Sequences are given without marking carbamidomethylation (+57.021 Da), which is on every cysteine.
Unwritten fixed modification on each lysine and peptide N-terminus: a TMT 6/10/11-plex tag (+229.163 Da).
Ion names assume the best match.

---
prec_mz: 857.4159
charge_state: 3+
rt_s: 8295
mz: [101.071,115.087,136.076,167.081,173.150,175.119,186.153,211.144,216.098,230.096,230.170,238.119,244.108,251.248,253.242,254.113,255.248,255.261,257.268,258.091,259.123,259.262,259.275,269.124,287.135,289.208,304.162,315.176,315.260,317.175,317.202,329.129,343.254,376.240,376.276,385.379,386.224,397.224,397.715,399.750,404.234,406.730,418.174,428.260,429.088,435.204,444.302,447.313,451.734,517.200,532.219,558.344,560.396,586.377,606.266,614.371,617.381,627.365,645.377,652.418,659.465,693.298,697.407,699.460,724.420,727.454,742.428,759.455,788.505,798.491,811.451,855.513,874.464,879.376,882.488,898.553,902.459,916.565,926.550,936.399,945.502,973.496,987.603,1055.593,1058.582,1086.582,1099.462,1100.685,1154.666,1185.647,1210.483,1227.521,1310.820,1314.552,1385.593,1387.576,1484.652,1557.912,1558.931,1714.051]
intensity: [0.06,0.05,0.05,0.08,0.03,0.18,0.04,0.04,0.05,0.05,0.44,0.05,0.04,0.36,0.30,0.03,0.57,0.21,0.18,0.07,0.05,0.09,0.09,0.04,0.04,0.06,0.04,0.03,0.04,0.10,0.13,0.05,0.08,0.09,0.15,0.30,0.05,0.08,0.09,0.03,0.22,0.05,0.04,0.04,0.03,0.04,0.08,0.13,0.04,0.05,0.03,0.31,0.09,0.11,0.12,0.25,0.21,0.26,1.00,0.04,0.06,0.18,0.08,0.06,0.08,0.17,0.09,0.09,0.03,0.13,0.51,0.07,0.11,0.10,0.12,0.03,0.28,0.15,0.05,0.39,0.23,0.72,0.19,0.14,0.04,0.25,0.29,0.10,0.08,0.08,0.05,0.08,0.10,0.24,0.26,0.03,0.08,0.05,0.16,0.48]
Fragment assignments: 175.119 y1 | 304.162 y2 | 435.204 y3 | 606.266 y5 | 693.298 y6 | 879.376 y7 | 936.399 y8 | 1099.462 y9 | 1227.521 y10 | 1314.552 y11 | 1385.593 y12 | 1484.652 y13 | 343.254 b1 | 444.302 b2 | 558.344 b3 | 645.377 b4 | 742.428 b5 | 902.459 b6 | 973.496 b7 | 1086.582 b8 | 1185.647 b9 | 287.135 y2-NH3 | 418.174 y3-NH3 | 532.219 y4-NH3 | 1210.483 y10-NH3 | 627.365 b4-H2O | 724.420 b5-H2O | 315.260 a1 | 617.381 a4 | 874.464 a6 | 945.502 a7 | 1058.582 a8 | 329.129 internal PCA | 101.071 immonium Q | 136.076 immonium Y | 230.170 intact tag
Candidate peptides:
- LTNSPCALVASQYGWSGNMER - secure, 99%
Modifications: only the fixed ones | Precursor mass error: +0.1 ppm | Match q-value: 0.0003 | Precursor neutral mass: 2569.226 Da

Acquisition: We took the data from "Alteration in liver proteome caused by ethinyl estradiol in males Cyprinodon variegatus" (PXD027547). The sample was taken from Cyprinodon variegatus. Experimental condition: run type: fraction series; material: liver; sex: male; TMT mix: 5 ethinyl estradiol 100 ng/L pools and 5 solvent control (DMSO) pools; time: 7 days exposure. For digestion, trypsin was used. The mass spectrometer was LTQ Orbitrap Elite.